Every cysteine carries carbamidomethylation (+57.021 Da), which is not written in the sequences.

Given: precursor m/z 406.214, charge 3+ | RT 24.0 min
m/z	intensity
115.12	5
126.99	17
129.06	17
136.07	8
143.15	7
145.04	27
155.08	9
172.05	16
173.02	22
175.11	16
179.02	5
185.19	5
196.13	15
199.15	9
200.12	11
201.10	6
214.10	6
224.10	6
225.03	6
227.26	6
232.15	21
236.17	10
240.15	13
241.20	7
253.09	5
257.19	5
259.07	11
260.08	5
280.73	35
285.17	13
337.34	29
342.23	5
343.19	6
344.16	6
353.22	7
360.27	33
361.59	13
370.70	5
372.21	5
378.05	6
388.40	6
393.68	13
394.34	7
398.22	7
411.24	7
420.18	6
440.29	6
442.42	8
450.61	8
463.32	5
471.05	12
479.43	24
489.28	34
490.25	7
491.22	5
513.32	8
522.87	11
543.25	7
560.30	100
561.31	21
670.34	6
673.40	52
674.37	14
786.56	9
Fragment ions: 145.04 a2; 155.08 b2-H2O; 173.02 b2; 175.11 y1; 214.10 y2-H2O; 232.15 y2; 280.73 y5++; 337.34 y6++; 342.23 y3-H2O; 360.27 y3; 393.68 y7++; 479.43 y9++; 489.28 y4; 490.25 y4 isotope; 522.87 y10++; 560.30 y5; 561.31 y5 isotope; 673.40 y6; 674.37 y6 isotope; 786.56 y7
Match: DGSGNLLAEKGR
Conf.: high
Also possible: none
Mods: none | Formula: C49H85N17O19 | Calculated mass: 1215.6208 Da | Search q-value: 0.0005 | Observed mass: 1215.620 Da

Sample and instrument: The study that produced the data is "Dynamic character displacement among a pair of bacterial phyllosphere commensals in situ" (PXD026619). Species listed for the study: Rhizobium sp. Leaf68 and Sphingomonas sp. Leaf257. enzyme=trypsin. Spectra from Orbitrap Fusion, fragmentation method HCD. MS2 resolution: low (0.5 m/z tolerance).